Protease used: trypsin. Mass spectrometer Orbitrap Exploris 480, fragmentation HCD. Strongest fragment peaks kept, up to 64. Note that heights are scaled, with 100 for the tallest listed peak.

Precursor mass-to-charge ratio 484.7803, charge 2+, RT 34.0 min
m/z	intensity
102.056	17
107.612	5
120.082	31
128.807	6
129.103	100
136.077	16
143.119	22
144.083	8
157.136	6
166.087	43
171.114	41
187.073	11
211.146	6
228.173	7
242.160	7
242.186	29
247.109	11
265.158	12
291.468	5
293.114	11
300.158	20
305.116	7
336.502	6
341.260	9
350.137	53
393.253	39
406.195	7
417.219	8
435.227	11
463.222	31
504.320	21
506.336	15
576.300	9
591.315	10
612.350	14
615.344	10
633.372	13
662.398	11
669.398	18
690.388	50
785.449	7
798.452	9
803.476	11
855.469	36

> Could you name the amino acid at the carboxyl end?
Phenylalanine [F].

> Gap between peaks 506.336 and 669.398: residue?
A gap of 163.062 fits tyrosine (Y), residue mass 163.063.

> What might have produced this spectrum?
LGEYLKVF, 99%

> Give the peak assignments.
internal GEY 350.14, y1 166.09, b2 171.11, y3 393.25, y7 855.47, imm F 120.08, b4 463.22, internal LK 242.19, a2 143.12, internal YLKV 504.32, b3 300.16, y5 669.40, imm E 102.06, imm Y 136.08, y4 506.34, y2 265.16, b7 803.48, internal GE 187.07, internal EY 293.11, a4 435.23, b5 576.30, y6 798.45, internal LKV 341.26, internal KV 228.17, b7-H2O 785.45

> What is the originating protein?
3-dehydroquinate synthase (aroB, A0A1M6GFB4, Desulfofundulus thermosubterraneus), residues 25 to 32.